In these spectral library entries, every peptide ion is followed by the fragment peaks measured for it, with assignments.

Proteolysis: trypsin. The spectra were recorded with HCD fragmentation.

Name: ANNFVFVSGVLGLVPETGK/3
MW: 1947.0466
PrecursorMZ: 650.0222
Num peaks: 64
110.072 10
120.081 58 Imm-F
129.103 14 y1-H2O
136.076 44
143.119 7 internal-LG-CO
147.113 9 y1
152.021 6
159.093 5
171.113 10 internal-LG
173.130 5
175.120 8
183.150 7
185.166 11 internal-VL-CO
186.088 10 b2
197.130 5 internal-VP
199.109 6 internal-PE-CO
199.182 5
201.125 5
204.135 6 y2
213.161 8 internal-VL
219.151 5 internal-FV-CO
226.121 6 internal-VSG-H2O
226.469 6
227.103 12 internal-PE
234.126 5 internal-NF-CO
244.131 5 internal-VSG
247.145 5 internal-FV
262.119 11 internal-NF
284.197 6 internal-LGL
286.124 5
300.130 9 b3
305.183 24 y3
328.154 10 internal-PET
349.715 6
447.201 9 b4
472.327 5
501.246 5
513.272 9 y5-H2O
529.246 5 b5-NH3
531.280 100 y5
546.269 6 b5
601.365 5
628.973 4
630.351 18 y6
648.337 10
652.309 5
652.989 4
676.318 6 b6-NH3
693.342 6 b6
698.424 18
723.372 5
740.398 8
743.439 8 y7
775.379 5 b7-NH3
792.402 5 b7
800.456 41 y8
802.454 5
913.541 14 y9
919.440 5 b9-NH3
936.469 7 b9
942.950 7
964.981 5
978.473 9
1063.537 5
ID confidence: 0.99

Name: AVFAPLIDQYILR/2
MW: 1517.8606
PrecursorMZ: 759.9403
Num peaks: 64
110.072 3
120.081 73 Imm-F
129.103 6
136.076 3 Imm-Y
141.103 2 internal-AP-CO
143.119 26 a2
147.114 2
157.135 2
158.093 1 y1-NH3
169.098 4 internal-AP
169.135 2
171.114 36 b2
175.120 12 y1
183.150 22 internal-PL-CO
185.129 2
191.119 7 internal-FA-CO
197.129 6
199.181 2
211.145 19 internal-PL
215.140 4
219.114 6 internal-FA
225.124 3
229.134 2
243.135 2
245.167 1
247.144 2 internal-VF
273.161 13
282.183 3 internal-APL
288.204 5 y2
290.151 3
300.170 3 b3-H2O
310.215 2
318.183 45 b3
324.232 3 internal-PLI
346.178 6
353.218 2
361.226 3 a4
389.220 5 b4
390.218 2
401.291 3 y3
407.156 2 internal-DQY
439.256 4 internal-PLID
520.243 2 internal-IDQY
564.356 4 y4
565.834 16 y9++
567.325 3
601.851 1
633.329 2
675.391 2 y5-NH3
692.412 26 y5
694.411 2
727.390 1
730.380 3 internal-PLIDQY
807.439 25 y6
843.466 2
920.524 28 y7
925.417 1
1033.609 15 y8
1112.646 1 y9-H2O
1113.644 3 y9-NH3
1130.661 100 y9
1140.485 1
1201.699 14 y10
1348.768 11 y11
ID confidence: 0.99

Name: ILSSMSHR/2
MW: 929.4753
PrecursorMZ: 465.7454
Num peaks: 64
110.072 58 Imm-H
112.051 13
112.088 5 Imm-R-NH3
115.086 4
120.081 8
127.087 3
129.103 43
130.087 12
136.076 10
143.118 5
145.098 6
147.113 17
155.082 3
157.134 8
158.093 10 y1-NH3
166.062 3
173.093 4
173.129 5 internal-LS-CO
175.120 44 y1
183.113 6 internal-LS-H2O
199.181 53 a2
201.124 9 internal-LS
225.099 4 internal-SH
226.120 4
227.176 15 b2
244.166 3
251.151 5
253.168 6
270.194 8
295.151 3 y2-NH3
322.190 7
342.139 3
352.659 5 y6++
385.259 10
391.172 3
391.647 8
399.211 9 y3
400.184 4
400.656 4
409.208 3 y7++
420.712 3
438.183 4
446.691 9
447.187 14
455.693 11
456.192 11
456.686 5
457.210 3
457.714 3
459.248 8
491.190 5
500.322 4
530.259 6
572.332 4
617.284 17 y5
629.357 10
631.393 5
686.306 6 y6-H2O
687.294 10 y6-NH3
704.317 100 y6
752.275 6
782.281 5
799.396 5 y7-H2O
817.401 26 y7
ID confidence: 0.99

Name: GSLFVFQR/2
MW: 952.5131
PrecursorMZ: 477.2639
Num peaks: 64
110.072 4
112.088 2 Imm-R-NH3
117.066 6 a2
120.081 56 Imm-F
127.051 5 b2-H2O
129.103 8
130.087 4
136.076 16
140.144 2
145.061 6 b2
147.114 5
157.110 2 y1-H2O
158.093 5 y1-NH3
159.093 4
165.103 3
173.130 7 internal-SL-CO
175.120 31 y1
177.103 5
183.151 2
199.182 2
201.125 4 internal-SL
205.098 3
212.141 6
219.150 13 internal-FV-CO
226.121 2
226.456 3
230.151 2 a3
233.166 16 internal-LF-CO
240.135 46 b3-H2O
244.133 2
247.144 9 internal-FV
249.161 2
258.147 12 b3
259.109 2
260.197 2
261.160 7 internal-LF
265.120 4
266.115 3
268.142 3
269.127 4
274.122 2
276.135 7 internal-FQ
286.152 11 y2-NH3
293.115 11
294.182 3
303.179 10 y2
312.171 2
333.195 2
351.202 3
360.192 2
364.153 4
375.205 2 internal-VFQ
377.222 3 a4
405.216 2 b4
415.215 2
416.200 5
433.223 11 y3-NH3
450.248 63 y3
532.298 4
549.317 82 y4
679.362 4 y5-NH3
696.386 100 y5
725.425 2
809.470 12 y6
ID confidence: 0.99